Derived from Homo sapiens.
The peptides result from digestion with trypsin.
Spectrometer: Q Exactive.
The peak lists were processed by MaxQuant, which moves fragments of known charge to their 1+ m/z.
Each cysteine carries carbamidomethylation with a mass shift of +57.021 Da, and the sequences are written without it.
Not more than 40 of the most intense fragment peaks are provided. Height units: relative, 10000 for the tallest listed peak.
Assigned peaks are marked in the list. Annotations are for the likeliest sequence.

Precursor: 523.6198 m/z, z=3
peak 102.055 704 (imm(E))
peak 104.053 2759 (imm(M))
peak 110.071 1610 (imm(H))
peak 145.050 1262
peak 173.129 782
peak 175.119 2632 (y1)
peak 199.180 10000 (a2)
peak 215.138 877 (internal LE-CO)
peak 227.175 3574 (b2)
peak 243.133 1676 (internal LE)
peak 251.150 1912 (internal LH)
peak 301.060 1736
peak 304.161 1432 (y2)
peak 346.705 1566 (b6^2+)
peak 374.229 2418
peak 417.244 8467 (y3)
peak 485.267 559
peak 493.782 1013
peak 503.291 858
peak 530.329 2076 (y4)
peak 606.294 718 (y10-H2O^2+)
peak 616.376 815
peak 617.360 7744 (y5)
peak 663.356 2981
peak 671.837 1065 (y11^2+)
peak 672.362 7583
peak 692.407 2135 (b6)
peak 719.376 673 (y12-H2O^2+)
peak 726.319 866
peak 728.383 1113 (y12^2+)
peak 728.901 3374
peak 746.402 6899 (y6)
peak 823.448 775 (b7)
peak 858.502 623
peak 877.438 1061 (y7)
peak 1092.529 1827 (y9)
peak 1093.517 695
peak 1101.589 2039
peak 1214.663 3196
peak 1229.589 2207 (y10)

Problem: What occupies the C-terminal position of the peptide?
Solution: That is arginine (R).

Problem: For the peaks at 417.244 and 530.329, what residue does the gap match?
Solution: It works out to 113.085, which fits leucine or isoleucine (L/I) (residue mass 113.084).

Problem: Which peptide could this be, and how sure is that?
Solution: {"IILHNTMESLLER": "99%"}

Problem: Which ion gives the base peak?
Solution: You are looking at a2 at m/z 199.180, which corresponds to the first 2 residues (II), charge 1+, minus CO.